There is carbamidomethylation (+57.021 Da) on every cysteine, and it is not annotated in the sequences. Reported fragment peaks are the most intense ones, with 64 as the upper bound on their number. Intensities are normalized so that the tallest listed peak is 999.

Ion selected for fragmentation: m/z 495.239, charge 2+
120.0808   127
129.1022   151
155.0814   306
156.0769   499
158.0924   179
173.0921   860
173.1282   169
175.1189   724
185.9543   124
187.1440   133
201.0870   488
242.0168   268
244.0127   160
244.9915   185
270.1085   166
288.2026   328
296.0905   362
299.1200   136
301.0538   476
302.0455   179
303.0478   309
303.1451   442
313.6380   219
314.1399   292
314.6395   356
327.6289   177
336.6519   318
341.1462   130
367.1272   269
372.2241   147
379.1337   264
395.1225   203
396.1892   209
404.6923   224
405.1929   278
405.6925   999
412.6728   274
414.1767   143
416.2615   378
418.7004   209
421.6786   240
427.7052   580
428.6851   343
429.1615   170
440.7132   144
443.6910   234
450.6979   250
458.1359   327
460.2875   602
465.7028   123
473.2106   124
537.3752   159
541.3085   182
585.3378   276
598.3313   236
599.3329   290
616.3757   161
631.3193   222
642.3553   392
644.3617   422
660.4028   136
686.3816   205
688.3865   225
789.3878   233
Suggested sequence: AESASLQFH
Match confidence: confident
Modifications: none
Explained intensity: 18%
Source protein: NACHT, LRR and PYD domains-containing protein 13 (NLRP13, Q86W25)
Residues: 626-634
Matched peaks: y1 at 156.0769, y2 at 303.1451, y5 at 631.3193, y7 at 789.3878, b2 at 201.0870, y3-NH3 at 414.1767, b3-H2O at 270.1085, b4-H2O at 341.1462, a2 at 173.0921, immonium F at 120.0808

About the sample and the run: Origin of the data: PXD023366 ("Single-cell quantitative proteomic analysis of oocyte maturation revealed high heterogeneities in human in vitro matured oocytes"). Species of origin: Homo sapiens. Conditions of this sample: material: oocyte (single cell); time: metaphase II; treatment: in vivo maturation. The sample was digested using trypsin. Acquired on Q Exactive HF with HCD.